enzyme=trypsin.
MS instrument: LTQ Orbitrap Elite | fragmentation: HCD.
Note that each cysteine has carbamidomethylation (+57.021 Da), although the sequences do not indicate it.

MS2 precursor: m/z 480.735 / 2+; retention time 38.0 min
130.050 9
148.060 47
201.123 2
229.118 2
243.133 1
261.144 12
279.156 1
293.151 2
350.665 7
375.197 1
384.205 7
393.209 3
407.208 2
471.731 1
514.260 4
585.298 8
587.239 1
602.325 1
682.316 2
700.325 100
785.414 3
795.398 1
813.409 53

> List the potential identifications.
LRDEADLE
Estimated probability: 0.98

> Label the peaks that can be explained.
y1 at 148.06 | y2 at 261.14 | b4 at 514.26 | b5 at 585.30 | b5^2 at 293.15 | b6 at 700.33 | b6^2 at 350.67 | b7 at 813.41 | b7^2 at 407.21 | y1-18 at 130.05 | y2-18 at 243.13 | b6-18 at 682.32 | b7-18 at 795.40 | a7 at 785.41 | p-18^2 at 471.73 | internal-DL-28 at 201.12 | internal-DL at 229.12

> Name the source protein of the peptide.
Probable U2 small nuclear ribonucleoprotein B'' (msl1, Q7LL14), residues 104 to 111.